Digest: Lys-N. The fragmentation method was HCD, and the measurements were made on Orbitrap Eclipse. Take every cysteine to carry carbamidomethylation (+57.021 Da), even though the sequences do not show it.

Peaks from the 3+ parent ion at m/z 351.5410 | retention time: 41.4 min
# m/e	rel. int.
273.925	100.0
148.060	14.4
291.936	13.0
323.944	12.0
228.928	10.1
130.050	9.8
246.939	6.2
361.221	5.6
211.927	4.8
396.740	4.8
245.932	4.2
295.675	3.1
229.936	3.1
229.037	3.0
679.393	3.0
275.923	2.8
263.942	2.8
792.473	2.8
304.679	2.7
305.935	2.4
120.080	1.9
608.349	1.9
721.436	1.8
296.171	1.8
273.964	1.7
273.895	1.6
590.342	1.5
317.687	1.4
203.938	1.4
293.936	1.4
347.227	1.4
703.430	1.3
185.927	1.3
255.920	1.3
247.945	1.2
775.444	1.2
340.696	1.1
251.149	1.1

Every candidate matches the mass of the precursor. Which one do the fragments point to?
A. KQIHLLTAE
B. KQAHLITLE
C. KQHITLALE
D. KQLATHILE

C
b and y ions with a match: 1 for A, 3 for B, 7 for C and 4 for D.

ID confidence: 0.99
Matched peaks:
m/z 148.060: y1
m/z 608.349: b5
m/z 304.679: b5++
m/z 721.436: b6
m/z 361.221: b6++
m/z 792.473: b7
m/z 396.740: b7++
m/z 130.050: y1-H2O
m/z 120.080: b2-H2O++
m/z 590.342: b5-H2O
m/z 295.675: b5-H2O++
m/z 703.430: b6-H2O
m/z 775.444: b7-NH3